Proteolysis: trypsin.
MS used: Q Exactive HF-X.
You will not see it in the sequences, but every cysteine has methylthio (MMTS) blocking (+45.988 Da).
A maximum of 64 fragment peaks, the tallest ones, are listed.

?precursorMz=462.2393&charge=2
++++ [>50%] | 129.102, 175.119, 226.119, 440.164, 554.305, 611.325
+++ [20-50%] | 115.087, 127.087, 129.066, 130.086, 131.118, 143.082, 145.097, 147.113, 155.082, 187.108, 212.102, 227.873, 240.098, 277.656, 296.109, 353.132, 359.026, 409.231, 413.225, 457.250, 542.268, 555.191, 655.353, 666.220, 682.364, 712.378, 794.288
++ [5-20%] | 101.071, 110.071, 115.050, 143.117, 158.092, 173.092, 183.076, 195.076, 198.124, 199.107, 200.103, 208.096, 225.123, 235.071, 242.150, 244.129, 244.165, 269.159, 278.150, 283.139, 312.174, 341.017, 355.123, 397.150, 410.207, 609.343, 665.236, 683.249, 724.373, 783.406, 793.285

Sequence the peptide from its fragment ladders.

Neutral mass 922.464 Da (precursor m/z 462.2393, 2+).

y ions: C-terminus first, starting mass water plus a proton (19.018):
y1 175.119: +156.101 = R
y2 312.174: +137.055 = H
y3 413.225: +101.051 = T
y4 542.268: +129.043 = E
y5 655.353: +113.085 = L/I
y6 712.378: +57.025 = G
MH+ minus the last y ion: 211.09 = a gap that could be N + P

Partial sequence: {211.09}GLETHR. L stands for leucine or isoleucine, which have the same mass.

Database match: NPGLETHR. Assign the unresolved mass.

211.09 Da is NP, whose residues add up to 211.096.
The whole peptide comes to 922.462 Da, against 922.464 measured.

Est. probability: 99%
Assignments:
- H immonium, 110.07
- y1-NH3, 158.09
- y1, 175.12
- b2-NH3, 195.08
- b2, 212.10
- y2, 312.17
- y3, 413.23
- y4, 542.27
- y5, 655.35
- y6, 712.38